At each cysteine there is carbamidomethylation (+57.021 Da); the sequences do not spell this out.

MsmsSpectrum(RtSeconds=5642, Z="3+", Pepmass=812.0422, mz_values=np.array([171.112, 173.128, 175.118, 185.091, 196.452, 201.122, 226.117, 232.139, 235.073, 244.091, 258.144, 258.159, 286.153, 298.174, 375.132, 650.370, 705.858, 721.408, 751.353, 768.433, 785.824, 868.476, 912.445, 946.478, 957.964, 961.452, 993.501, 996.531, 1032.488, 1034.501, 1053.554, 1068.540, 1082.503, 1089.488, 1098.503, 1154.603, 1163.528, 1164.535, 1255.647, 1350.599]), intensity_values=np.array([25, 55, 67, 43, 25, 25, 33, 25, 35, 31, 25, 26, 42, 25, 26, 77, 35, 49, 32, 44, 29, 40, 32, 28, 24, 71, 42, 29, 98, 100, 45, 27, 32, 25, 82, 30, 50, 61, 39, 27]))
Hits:
* EDDQRGPAYM(ox)TTGQFAPHALGR: 0.90
Modified residues: oxidation on M10; Molecular formula: C103H156N32O35S; Theoretical neutral mass: 2433.1132 Da; Precursor mass error: -3.4 ppm; Cleavages seen: 9 of 21; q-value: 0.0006; Source protein: 5'-3' exoribonuclease (XRN2, A0A671X0P3); Protein positions: 409-430; Protein's organism: Sparus aurata; Order not shown by the fragments: E1-M10, P17-L20
Peak identities: 175.118 is y1, 226.117 is int. GPA, 232.139 is y2, 650.370 is y6, 721.408 is y7, 868.476 is y8, 996.531 is y9, 1053.554 is y10, 1154.603 is y11, 1255.647 is y12

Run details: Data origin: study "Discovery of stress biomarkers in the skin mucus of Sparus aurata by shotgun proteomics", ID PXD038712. Biological source: Sparus aurata. Conditions of this sample: material: skin mucus; treatment: hypoxia. Enzymatic digestion was performed using trypsin. Instrument | Q Exactive.